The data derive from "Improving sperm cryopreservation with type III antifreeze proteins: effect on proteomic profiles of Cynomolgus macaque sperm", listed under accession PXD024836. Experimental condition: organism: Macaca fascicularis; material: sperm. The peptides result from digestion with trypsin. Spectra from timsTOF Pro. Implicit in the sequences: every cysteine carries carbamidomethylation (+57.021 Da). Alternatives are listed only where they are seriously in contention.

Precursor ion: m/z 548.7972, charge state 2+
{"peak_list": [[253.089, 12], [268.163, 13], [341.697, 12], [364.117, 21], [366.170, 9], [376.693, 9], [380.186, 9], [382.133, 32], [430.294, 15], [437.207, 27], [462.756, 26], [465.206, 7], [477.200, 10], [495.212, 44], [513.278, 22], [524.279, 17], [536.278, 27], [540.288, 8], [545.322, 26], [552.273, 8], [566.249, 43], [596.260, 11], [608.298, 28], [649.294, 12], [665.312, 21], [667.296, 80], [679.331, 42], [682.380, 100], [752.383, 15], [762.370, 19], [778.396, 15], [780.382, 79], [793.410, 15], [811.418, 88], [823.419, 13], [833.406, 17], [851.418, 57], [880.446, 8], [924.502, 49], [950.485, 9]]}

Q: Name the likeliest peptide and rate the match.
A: ATLEHDLAVK, probability 0.99

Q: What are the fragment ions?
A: y4 430.294, y5 545.322, y6 682.380, y6^2+ 341.697, y7 811.418, y8 924.502, y8^2+ 462.756, y9^2+ 513.278, b5 552.273, b6 667.296, b7 780.382, b8 851.418, b9 950.485, y7-H2O 793.410, b3-H2O 268.163, b6-H2O 649.294, b7-H2O 762.370, b8-H2O 833.406, a5 524.279, a7 752.383, a8 823.419, precursor-NH3^2+ 540.288, int. HD 253.089, int. HDL 366.170, int. LEH 380.186, int. EHD 382.133, int. HDLA 437.207, int. LEHD 495.212

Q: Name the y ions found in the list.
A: y4, y5, y6, y7, y8 and y9.

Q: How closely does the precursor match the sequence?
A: Compared with the calculated m/z (548.8035), the error amounts to -11.5 ppm.

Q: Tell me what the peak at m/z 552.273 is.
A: The m/z 552.273 peak is b5, meaning the first 5 residues (ATLEH), charge 1+.